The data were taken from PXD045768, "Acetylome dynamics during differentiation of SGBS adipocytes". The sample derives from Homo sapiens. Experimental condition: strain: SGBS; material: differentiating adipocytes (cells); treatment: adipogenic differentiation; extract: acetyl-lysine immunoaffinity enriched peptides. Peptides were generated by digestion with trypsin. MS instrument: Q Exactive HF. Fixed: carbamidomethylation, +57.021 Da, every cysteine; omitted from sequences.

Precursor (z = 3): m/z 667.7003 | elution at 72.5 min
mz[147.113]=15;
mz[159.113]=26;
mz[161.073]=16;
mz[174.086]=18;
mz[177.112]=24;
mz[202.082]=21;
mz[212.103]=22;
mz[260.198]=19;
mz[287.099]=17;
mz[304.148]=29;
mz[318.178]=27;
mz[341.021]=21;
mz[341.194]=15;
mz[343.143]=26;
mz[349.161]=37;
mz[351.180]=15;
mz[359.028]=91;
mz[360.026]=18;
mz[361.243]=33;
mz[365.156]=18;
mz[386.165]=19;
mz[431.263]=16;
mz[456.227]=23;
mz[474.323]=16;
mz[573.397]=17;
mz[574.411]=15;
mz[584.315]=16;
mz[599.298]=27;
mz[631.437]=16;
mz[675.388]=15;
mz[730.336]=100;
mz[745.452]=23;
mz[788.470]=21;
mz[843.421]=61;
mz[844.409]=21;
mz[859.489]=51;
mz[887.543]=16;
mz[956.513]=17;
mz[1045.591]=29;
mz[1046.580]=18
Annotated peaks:
| m/z | ion |
|---|---|
| 147.113 | y1 |
| 260.198 | y2 |
| 361.243 | y3 |
| 474.323 | y4 |
| 573.397 | y5 |
| 745.452 | y7 |
| 859.489 | y8 |
| 1045.591 | y10 |
| 599.298 | b6 |
| 730.336 | b7 |
| 843.421 | b8 |
| 956.513 | b9 |
| 161.073 | a2 |
| 212.103 | internal PN |
| 287.099 | internal NGD |
| 343.143 | internal PNM |
| 386.165 | internal VNGD |
| 456.227 | internal PNMI |
Suggested sequence: GMAKPNMIISVNGDVITIK (0.99)
Theoretical neutral mass: 2000.0799 Da; Precursor mass error: -0.4 ppm; Matched intensity: 51%; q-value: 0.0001; Protein: Fatty acid-binding protein, adipocyte (FABP4, P15090); Residues: 35-53